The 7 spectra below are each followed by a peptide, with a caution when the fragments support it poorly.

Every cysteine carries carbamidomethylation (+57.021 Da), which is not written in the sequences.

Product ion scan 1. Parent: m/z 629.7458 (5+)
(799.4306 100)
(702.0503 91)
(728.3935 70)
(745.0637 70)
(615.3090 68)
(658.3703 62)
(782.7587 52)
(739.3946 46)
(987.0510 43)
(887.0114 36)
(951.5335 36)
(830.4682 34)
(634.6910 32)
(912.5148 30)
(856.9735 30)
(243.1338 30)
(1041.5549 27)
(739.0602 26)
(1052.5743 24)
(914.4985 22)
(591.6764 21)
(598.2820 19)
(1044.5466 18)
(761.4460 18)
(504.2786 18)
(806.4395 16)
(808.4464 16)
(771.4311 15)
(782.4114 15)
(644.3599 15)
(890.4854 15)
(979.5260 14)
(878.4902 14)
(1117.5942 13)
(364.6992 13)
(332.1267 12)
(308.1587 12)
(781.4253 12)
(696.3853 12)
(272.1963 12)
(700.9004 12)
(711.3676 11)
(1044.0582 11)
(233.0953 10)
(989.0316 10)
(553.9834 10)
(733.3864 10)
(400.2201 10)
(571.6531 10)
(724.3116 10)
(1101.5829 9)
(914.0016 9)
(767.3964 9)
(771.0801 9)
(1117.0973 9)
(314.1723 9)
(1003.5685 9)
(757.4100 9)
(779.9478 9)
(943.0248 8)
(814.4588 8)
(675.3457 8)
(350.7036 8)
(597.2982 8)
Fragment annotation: 761.4460 -> y6, 890.4854 -> y7 +E, 1003.5685 -> y8 +L, 779.9478 -> y13++, 830.4682 -> y14++ +T, 553.9834 -> y14+++, 887.0114 -> y15++ +L, 591.6764 -> y15+++, 951.5335 -> y16++ +E, 634.6910 -> y16+++, 987.0510 -> y17++ +A, 658.3703 -> y17+++, 1052.5743 -> y18++ +M, 702.0503 -> y18+++, 1117.0973 -> y19++ +E, 745.0637 -> y19+++, 782.7587 -> y20+++ +L, 806.4395 -> y21+++ +A, 615.3090 -> b5, 308.1587 -> b5++, 728.3935 -> b6 +L, 364.6992 -> b6++, 799.4306 -> b7 +A, 400.2201 -> b7++, 912.5148 -> b8 +L, 1041.5549 -> b9 +E, 771.4311 -> y13-NH3++, 878.4902 -> y15-NH3++, 943.0248 -> y16-NH3++, 1044.0582 -> y18-NH3++, 597.2982 -> b5-H2O, 598.2820 -> b5-NH3, 711.3676 -> b6-NH3, 781.4253 -> b7-H2O, 782.4114 -> b7-NH3, 243.1338 -> int. LE, 314.1723 -> int. ALE, 332.1267 -> int. EMA, 1117.5942 -> y19++ iso1
Putative IDs:
* KTQEQLALEMAELTARISQLEMARQKK [confident, 99%]
Theoretical neutral mass: 3143.6795 Da | Mass error: +4.2 ppm | Explained intensity: 75% | Protein: Moesin (MSN, P26038) | Location: 412-438 | Species: Homo sapiens

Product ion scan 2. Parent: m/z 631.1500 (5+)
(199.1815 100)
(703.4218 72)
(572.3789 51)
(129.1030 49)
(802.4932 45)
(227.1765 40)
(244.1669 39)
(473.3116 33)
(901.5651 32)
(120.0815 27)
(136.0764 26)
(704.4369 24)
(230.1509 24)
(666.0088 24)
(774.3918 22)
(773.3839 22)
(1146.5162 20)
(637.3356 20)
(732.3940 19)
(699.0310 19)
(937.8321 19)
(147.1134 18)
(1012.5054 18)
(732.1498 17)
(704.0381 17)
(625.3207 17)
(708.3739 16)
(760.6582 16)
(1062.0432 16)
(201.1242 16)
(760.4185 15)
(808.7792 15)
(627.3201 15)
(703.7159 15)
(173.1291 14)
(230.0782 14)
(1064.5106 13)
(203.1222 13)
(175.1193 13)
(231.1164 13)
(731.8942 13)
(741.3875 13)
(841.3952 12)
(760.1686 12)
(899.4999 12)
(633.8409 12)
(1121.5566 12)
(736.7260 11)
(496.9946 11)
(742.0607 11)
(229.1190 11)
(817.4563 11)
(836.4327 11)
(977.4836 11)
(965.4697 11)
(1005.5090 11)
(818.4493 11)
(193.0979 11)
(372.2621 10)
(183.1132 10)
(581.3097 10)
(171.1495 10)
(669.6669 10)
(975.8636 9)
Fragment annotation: 147.1134 -> y1 +K, 244.1669 -> y2 +P, 372.2621 -> y3 +K, 473.3116 -> y4 +T, 572.3789 -> y5 +V, 703.4218 -> y6 +M, 802.4932 -> y7 +V, 901.5651 -> y8 +V, 817.4563 -> y14++, 227.1765 -> b2 +IL, 129.1030 -> y1-H2O, 199.1815 -> a2, 173.1291 -> int. VT-CO, 183.1132 -> int. VT-H2O, 201.1242 -> int. VT, 203.1222 -> int. VM-CO, 229.1190 -> int. LN(+0.98), 230.1509 -> int. TK, 231.1164 -> int. VM, 120.0815 -> imm(F), 136.0764 -> imm(Y)
Putative IDs:
* ILN(+0.98)DDTALKEYKIDEKNFVVVMVTKPK [tentative, 45%]
* ILNDDTALKEYKIDEKNFVVVMVTKPK as its M+1 isotope [tentative, 40%]
Protein: UV excision repair protein RAD23 homolog B (RAD23B, P54727) | Location: 52-78 | Species: Homo sapiens

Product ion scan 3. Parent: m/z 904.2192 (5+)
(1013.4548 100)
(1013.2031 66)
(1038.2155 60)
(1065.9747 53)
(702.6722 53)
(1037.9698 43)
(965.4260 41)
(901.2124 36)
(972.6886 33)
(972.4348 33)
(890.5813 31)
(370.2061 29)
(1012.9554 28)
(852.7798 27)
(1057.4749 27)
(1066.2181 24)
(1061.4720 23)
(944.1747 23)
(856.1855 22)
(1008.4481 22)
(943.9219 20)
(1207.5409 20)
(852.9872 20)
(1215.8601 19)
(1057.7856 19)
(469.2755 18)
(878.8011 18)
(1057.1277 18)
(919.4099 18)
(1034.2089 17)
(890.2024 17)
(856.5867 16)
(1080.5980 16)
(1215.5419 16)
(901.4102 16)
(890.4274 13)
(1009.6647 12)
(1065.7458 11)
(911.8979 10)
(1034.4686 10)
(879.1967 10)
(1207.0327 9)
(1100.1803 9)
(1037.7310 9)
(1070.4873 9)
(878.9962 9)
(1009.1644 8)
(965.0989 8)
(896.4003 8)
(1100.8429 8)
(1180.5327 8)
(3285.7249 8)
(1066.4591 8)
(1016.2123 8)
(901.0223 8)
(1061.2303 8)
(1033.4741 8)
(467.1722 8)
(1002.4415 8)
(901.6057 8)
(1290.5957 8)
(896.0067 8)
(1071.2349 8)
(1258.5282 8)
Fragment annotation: 467.1722 -> y3 +CCK, 702.6722 -> y16+++, 919.4099 -> y21+++, 965.0989 -> y22+++ +H, 1057.1277 -> y24+++ +FE, 370.2061 -> b4, 469.2755 -> b5 +V
Putative IDs:
* AGLQVYNKCWKFEHCNFNDVTTRLRENELTYYCCK [tentative, 60%]

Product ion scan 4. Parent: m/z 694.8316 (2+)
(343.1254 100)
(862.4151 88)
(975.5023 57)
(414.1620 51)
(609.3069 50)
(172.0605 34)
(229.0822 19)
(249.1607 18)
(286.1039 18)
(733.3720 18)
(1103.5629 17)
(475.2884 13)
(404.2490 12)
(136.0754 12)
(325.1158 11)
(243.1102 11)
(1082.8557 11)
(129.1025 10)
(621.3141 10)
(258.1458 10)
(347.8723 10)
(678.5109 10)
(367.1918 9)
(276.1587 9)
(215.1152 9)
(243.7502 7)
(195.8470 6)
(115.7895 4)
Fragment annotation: 276.1587 -> y2 +EK, 404.2490 -> y3 +K, 475.2884 -> y4 +A, 733.3720 -> y6 +EE, 367.1918 -> y6++, 862.4151 -> y7 +E, 975.5023 -> y8 +I, 1103.5629 -> y10 +GA, 609.3069 -> y12++ +GG, 172.0605 -> b1 +(+42.01)-E, 229.0822 -> b2 +G, 286.1039 -> b3 +G, 343.1254 -> b4 +G, 414.1620 -> b5 +A, 129.1025 -> y1-H2O, 258.1458 -> y2-H2O, 325.1158 -> b4-H2O, 243.1102 -> int. GGGA
Putative IDs:
* (+42.01)-EGGGAIEEEAKEK [confident, 99%]
Theoretical neutral mass: 1387.6467 Da | Mass error: +1.4 ppm | Explained intensity: 85% | Protein: SWI/SNF complex subunit SMARCC2 (SMARCC2, Q8TAQ2) | Location: 777-789 | Species: Homo sapiens

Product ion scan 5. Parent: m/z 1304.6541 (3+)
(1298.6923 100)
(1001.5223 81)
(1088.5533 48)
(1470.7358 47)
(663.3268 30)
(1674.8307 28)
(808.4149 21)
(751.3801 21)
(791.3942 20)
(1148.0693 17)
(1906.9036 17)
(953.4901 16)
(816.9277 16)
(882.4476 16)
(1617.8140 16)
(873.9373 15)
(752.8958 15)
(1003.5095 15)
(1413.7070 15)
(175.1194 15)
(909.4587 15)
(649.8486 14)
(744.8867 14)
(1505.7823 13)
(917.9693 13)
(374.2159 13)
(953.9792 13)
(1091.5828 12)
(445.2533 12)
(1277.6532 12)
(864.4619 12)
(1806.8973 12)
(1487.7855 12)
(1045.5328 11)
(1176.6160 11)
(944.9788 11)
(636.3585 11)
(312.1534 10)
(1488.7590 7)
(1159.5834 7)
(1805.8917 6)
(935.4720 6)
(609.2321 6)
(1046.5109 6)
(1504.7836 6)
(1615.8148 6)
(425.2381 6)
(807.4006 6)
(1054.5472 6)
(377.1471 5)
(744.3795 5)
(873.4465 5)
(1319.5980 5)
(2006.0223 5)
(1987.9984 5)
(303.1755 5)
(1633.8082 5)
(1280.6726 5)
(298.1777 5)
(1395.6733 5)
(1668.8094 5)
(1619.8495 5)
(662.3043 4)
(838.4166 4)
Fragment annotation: 175.1194 -> y1 +R, 303.1755 -> y2 +Q, 374.2159 -> y3 +A, 445.2533 -> y4 +A, 663.3268 -> y6 +SM, 791.3942 -> y7 +Q, 1001.5223 -> y9 +PL, 1088.5533 -> y10 +S, 1298.6923 -> y12 +PL, 649.8486 -> y12++, 1413.7070 -> y13 +D, 1470.7358 -> y14 +G, 1617.8140 -> y15 +F, 1674.8307 -> y16 +G, 1805.8917 -> y17 +M, 1906.9036 -> y18 +T, 953.9792 -> y18++, 2006.0223 -> y19 +V, 1003.5095 -> y19++, 1488.7590 -> y28++, 807.4006 -> b7, 935.4720 -> b8 +Q, 1176.6160 -> b10 +QL, 1277.6532 -> b11 +T, 1504.7836 -> b13 +NL, 752.8958 -> b13++, 816.9277 -> b14++ +Q, 882.4476 -> b15++ +M, 917.9693 -> b16++ +A, 953.4901 -> b17++ +A, 1280.6726 -> y12-H2O, 1045.5328 -> b9-H2O, 1046.5109 -> b9-NH3, 1159.5834 -> b10-NH3, 1487.7855 -> b13-NH3, 744.3795 -> b13-NH3++, 1615.8148 -> b14-NH3, 808.4149 -> b14-NH3++, 873.4465 -> b15-H2O++, 873.9373 -> b15-NH3++, 909.4587 -> b16-NH3++, 944.9788 -> b17-NH3++, 1987.9984 -> b18-NH3, 298.1777 -> int. PLS, 377.1471 -> int. GFGD, 744.8867 -> b13-NH3++ iso1, 1505.7823 -> b13 iso1, 1806.8973 -> y17 iso1
Putative IDs:
* QTIAHQQQQLTNLQMAAVTMGFGDPLSPLQSMAAQR as its M+1 isotope [fairly confident, 90%]
Theoretical neutral mass: 3909.9288 Da | Explained intensity: 86% | Protein: Poly(U)-binding-splicing factor PUF60 (PUF60, Q9UHX1) | Location: 86-121 | Species: Homo sapiens

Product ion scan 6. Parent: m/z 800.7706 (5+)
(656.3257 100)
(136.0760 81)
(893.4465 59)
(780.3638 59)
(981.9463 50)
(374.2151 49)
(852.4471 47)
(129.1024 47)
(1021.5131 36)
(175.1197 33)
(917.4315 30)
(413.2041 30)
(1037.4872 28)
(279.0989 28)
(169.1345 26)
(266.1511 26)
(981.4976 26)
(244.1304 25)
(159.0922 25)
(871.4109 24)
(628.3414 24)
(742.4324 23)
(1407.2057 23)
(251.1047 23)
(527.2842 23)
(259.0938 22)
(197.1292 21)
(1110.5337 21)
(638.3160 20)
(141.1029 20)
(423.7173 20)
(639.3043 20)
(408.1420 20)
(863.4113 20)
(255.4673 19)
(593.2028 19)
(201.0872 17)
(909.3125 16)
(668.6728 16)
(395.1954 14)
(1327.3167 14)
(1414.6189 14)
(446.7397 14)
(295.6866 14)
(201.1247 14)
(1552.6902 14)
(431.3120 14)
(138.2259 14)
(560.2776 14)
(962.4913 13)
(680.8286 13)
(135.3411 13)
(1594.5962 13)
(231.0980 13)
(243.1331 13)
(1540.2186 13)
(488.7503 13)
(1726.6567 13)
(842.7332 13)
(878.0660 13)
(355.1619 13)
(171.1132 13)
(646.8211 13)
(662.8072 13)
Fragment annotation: 175.1197 -> y1 +R, 374.2151 -> y3 +QA, 780.3638 -> y7, 893.4465 -> y8 +L, 1021.5131 -> y9 +Q, 917.4315 -> y17++, 981.9463 -> y18++ +E, 244.1304 -> b2 +DK, 527.2842 -> b5 +PSV, 656.3257 -> b6 +E, 852.4471 -> b8 +PV, 981.4976 -> b9 +E, 1110.5337 -> b10 +E, 1037.4872 -> y19-NH3++, 638.3160 -> b6-H2O, 639.3043 -> b6-NH3, 169.1345 -> int. PV-CO, 197.1292 -> int. PV, 201.1247 -> int. LS, 231.0980 -> int. EE-CO, 251.1047 -> int. YD-CO, 259.0938 -> int. EE, 279.0989 -> int. YD, 408.1420 -> int. EYD, 413.2041 -> int. PSVE, 136.0760 -> imm(Y)
Putative IDs:
* DKPSVEPVEEYDYEDLKESSNSVSNHQLSGFDQAR as its M+1 isotope [fairly confident, 90%]
Theoretical neutral mass: 3997.8090 Da | Explained intensity: 58% | Protein: HBS1-like protein (HBS1L, Q9Y450) | Location: 46-80 | Species: Homo sapiens

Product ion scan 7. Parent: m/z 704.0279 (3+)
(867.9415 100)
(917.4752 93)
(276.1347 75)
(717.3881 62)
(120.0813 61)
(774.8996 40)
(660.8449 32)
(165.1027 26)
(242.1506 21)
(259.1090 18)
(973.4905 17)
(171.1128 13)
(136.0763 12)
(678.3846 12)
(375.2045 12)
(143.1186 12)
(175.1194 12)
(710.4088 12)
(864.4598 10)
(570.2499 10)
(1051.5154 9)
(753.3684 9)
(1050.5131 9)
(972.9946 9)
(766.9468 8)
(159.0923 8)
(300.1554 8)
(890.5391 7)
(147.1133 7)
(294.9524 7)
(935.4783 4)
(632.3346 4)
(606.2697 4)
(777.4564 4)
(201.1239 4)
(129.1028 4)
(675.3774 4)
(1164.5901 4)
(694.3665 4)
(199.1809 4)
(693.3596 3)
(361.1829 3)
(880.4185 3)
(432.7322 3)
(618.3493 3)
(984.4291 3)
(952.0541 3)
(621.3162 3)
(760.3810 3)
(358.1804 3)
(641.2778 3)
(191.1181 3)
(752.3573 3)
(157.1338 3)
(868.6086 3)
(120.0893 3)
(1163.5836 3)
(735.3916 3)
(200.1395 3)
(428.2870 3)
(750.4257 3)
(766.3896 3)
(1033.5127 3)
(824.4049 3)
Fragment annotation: 175.1194 -> y1 +R, 621.3162 -> y4 +PYW, 632.3346 -> y10++, 660.8449 -> y11++ +G, 717.3881 -> y12++ +L, 774.8996 -> y13++ +D, 867.9415 -> y14++ +W, 917.4752 -> y15++ +V, 276.1347 -> b2 +FQ, 375.2045 -> b3 +V, 766.3896 -> y13-NH3++, 972.9946 -> y16-NH3++, 259.1090 -> b2-NH3, 358.1804 -> b3-NH3, 143.1186 -> int. LG-CO, 171.1128 -> int. LG, 201.1239 -> int. SI, 120.0813 -> imm(F), 136.0763 -> imm(Y), 159.0923 -> imm(W), 973.4905 -> y16-NH3++ iso1
Putative IDs:
* FQVWDLGGQTSIRPYWR as its M+1 isotope [fairly confident, 90%]
Theoretical neutral mass: 2108.0592 Da | Explained intensity: 71% | Protein: ADP-ribosylation factor-like protein 1 (ARL1, P40616) | Location: 63-79 | Species: Homo sapiens

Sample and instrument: The sample was taken from Homo sapiens. The proteins had been digested by trypsin. Fragmentation by HCD.